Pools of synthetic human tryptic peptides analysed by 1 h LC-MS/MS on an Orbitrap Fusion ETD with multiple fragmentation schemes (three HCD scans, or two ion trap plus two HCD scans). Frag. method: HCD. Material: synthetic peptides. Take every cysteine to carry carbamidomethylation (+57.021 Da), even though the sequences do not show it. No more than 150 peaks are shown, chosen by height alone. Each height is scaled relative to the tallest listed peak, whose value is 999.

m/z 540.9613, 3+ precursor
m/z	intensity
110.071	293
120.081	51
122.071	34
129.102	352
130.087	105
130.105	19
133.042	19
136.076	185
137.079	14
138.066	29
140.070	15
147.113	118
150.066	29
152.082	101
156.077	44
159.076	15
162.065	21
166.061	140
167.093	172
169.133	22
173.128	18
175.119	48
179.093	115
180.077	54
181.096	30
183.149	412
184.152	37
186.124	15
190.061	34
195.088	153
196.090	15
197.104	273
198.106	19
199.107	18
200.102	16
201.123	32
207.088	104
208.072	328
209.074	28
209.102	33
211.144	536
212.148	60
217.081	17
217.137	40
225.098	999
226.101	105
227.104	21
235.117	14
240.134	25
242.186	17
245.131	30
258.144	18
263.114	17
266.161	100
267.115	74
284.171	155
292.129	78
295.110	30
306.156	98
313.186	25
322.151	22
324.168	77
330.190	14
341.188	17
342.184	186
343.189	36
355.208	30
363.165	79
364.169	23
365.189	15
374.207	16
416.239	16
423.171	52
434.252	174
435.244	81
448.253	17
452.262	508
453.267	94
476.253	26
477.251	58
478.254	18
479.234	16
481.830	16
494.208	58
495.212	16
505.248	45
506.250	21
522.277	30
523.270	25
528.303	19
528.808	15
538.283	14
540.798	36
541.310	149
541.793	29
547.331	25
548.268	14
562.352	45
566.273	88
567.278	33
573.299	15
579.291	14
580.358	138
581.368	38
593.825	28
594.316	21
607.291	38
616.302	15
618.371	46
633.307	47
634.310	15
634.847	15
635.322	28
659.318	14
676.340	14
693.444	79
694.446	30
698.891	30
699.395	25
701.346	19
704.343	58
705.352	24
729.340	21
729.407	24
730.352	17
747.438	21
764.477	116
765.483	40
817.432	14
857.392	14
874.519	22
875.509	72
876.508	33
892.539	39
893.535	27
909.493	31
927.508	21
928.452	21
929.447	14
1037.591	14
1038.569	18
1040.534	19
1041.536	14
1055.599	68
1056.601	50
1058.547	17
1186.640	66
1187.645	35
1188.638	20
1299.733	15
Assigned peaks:
- y(1), 147.113
- y(2), 284.171
- y(3), 355.208
- y(4), 452.262
- y(5), 580.358
- y(6), 693.444
- y(7), 764.477
- y(8), 892.539
- y(9), 1055.599
- y(9)²⁺, 528.303
- y(10), 1186.640
- y(10)²⁺, 593.825
- y(11), 1299.733
- y(12)²⁺, 698.891
- b(2), 225.098
- b(3), 322.151
- b(5), 566.273
- b(6), 729.340
- b(7), 857.392
- y(1)-H2O, 129.102
- y(1)-NH3, 130.087
- y(2)-H2O, 266.161
- y(4)-H2O, 434.252
- y(8)-NH3, 875.509
- y(9)-NH3, 1038.569
- b(2)-H2O, 207.088
- b(5)-H2O, 548.268
- a(2), 197.104
- a(5), 538.283
- a(6), 701.346
- internal PL-CO, 183.149
- internal QA, 200.102
- internal AH, 209.102
- internal PL, 211.144
- internal LM-CO, 217.137
- internal HP, 235.117
- internal IK, 242.186
- internal LM, 245.131
- internal MY-CO, 267.115
- internal YQ, 292.129
- internal MY, 295.110
- internal PAH, 306.156
- internal QAI, 313.186
- internal PLM, 342.184
- internal YQA, 363.165
- internal MYQ, 423.171
- internal YQAI, 476.253
- internal MYQA, 494.208
- internal PLMY, 505.248
- internal PLMYQ, 633.307
- internal PLMYQA, 704.343
- H immonium, 110.071
- Y immonium, 136.076
- y(1)-H2O 13C, 130.105
- Y immonium 13C, 137.079
- internal PL-CO 13C, 184.152
- a(2) 13C, 198.106
- internal PL 13C, 212.148
- b(2) 13C, 226.101
- b(2) 13C2, 227.104
- internal PLM 13C, 343.189
- internal YQA 13C, 364.169
- y(4) 13C, 453.267
- internal MYQA 13C, 495.212
- internal PLMY 13C, 506.250
- y(9)²⁺ 13C, 528.808
- b(5) 13C, 567.278
- internal PLMYQ 13C, 634.310
- y(6) 13C, 694.446
- y(12)²⁺ 13C, 699.395
- internal PLMYQA 13C, 705.352
- y(7) 13C, 765.483
- y(8)-NH3 13C, 876.508
- y(8) 13C, 893.535
- y(9) 13C, 1056.601
- y(10) 13C, 1187.645
- y(10) 13C2, 1188.638
First choice: SHPLMYQAIKPAHK
ID confidence: confident
PTMs: none
Monoisotopic mass: 1619.8606 Da
Measured neutral mass: 1619.862 Da
Order not shown by the fragments: S1-H2